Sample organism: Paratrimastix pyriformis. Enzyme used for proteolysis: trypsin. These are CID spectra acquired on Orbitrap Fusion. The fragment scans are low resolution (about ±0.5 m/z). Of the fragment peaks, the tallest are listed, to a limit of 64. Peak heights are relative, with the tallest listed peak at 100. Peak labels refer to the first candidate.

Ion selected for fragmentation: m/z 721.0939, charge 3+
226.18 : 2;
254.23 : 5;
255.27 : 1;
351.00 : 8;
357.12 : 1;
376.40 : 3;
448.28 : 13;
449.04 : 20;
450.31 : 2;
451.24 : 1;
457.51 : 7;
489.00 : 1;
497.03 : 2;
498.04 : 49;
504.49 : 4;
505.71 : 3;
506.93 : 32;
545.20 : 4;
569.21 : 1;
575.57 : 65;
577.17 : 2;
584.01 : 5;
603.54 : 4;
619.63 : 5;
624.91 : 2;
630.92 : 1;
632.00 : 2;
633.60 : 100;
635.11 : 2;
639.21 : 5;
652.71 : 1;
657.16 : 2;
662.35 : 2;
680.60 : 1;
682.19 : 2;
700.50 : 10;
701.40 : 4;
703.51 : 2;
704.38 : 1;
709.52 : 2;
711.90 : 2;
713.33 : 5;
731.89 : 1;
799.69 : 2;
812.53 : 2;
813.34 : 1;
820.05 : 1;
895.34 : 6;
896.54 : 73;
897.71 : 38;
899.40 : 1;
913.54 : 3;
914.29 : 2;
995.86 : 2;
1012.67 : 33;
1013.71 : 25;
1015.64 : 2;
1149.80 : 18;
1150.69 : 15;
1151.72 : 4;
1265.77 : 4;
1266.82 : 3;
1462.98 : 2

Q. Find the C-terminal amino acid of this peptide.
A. Lysine (K)

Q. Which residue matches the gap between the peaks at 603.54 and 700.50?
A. The gap comes to 96.96. The residue that fits is proline (P), residue mass 97.05.

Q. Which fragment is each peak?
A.
376.40	y1
504.49	y3
603.54	y4
700.50	y5
351.00	y5(2+)
896.54	y7
449.04	y7(2+)
1149.80	y10
575.57	y10(2+)
545.20	b3
713.33	b5
812.53	b6
913.54	b7
1012.67	b8
506.93	b8(2+)
584.01	b10(2+)
1265.77	b11
633.60	b11(2+)
682.19	b12(2+)
701.40	y5+i
813.34	b6+i
897.71	y7+i
1013.71	b8+i
1150.69	y10+i
1266.82	b11+i

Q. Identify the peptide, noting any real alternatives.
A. [+229.1629]-EDAPAVTVPGVPVPVGAK[+229.1629] 99%

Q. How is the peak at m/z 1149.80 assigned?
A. m/z 1149.80 is assigned as y10, that is, the last 10 residues (PGVPVPVGAK), charge 1+.

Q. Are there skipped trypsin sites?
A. Zero.

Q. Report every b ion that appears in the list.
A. b3, b5, b6, b7, b8, b10, b11 and b12.

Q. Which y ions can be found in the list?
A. y1, y3, y4, y5, y7 and y10.